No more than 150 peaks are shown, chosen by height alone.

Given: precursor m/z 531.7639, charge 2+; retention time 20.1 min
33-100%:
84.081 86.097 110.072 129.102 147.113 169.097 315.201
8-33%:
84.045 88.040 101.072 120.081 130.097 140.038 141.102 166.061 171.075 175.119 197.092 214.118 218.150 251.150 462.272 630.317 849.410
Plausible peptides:
1. VNSDQGFPAK [0.99]
Molecular formula: C46H71N13O16 | Cleavages seen: 5 of 9 | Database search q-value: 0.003 | Taxon: Homo sapiens
Ion assignments: 84.045 is imm. Q-NH3; 84.081 is imm. K-NH3; 88.040 is imm. D; 101.072 is imm. Q; 120.081 is imm. F; 129.102 is y1-H2O; 147.113 is y1; 197.092 is b2-NH3; 214.118 is b2; 218.150 is y2; 315.201 is y3; 462.272 is y4; 630.317 is y6-NH3; 849.410 is y8

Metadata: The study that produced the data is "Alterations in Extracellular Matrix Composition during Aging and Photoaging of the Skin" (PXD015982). The sample is from Homo sapiens. Sample details: material: skin, inner arm (sun-protected). Proteins were digested with trypsin. Mass spectrometer used: LTQ Orbitrap Velos.